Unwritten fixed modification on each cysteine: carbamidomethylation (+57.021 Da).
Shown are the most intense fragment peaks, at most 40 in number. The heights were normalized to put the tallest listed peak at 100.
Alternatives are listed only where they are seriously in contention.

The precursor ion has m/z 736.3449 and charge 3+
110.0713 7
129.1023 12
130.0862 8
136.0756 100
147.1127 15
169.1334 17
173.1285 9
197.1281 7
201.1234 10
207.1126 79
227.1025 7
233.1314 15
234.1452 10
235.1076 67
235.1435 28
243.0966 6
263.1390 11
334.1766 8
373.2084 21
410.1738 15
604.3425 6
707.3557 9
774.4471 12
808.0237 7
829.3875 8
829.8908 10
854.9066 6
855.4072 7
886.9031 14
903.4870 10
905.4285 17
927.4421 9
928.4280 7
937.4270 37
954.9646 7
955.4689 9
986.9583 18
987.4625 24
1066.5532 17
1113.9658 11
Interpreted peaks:
| m/z | ion |
|---|---|
| 129.1023 | y1-H2O |
| 130.0862 | y1-NH3 |
| 136.0756 | immonium Y |
| 147.1127 | y1 |
| 173.1285 | internal VT-CO |
| 201.1234 | internal VT |
| 207.1126 | a2 |
| 234.1452 | y2 |
| 235.1076 | b2 |
| 235.1435 | internal YV-CO |
| 263.1390 | internal YV |
| 334.1766 | b3 |
| 604.3425 | y5 |
| 707.3557 | y12^2 |
| 774.4471 | y7 |
| 829.3875 | y14^2 |
| 829.8908 | y14^2+i |
| 854.9066 | y15-CH4SO^2 |
| 855.4072 | y15-CH4SO^2+i |
| 886.9031 | y15^2 |
| 903.4870 | y8 |
| 905.4285 | y16-CH4SO^2 |
| 928.4280 | y16-H2O^2 |
| 937.4270 | y16^2 |
| 954.9646 | y17-CH4SO^2 |
| 955.4689 | y17-CH4SO^2+i |
| 986.9583 | y17^2 |
| 987.4625 | y17^2+i |
| 1066.5532 | y9 |
Proposed peptide: AYVTDEDSM[+15.9949]IYEGIRDVSK (prob. 0.99)
Modified residues: oxidation on M9
Chemical formula: C94H147N23O36S
Calculated monoisotopic mass: 2206.0100 Da
Precursor mass error: +1.3 ppm
Protein match: Serine hydrolase BPHL (BPHL, Q86WA6)
Residues: 166-184

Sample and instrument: The sample under study is from Homo sapiens. Experimental condition: method: Q Exactive, LC-MS/MS. Fragmented using HCD.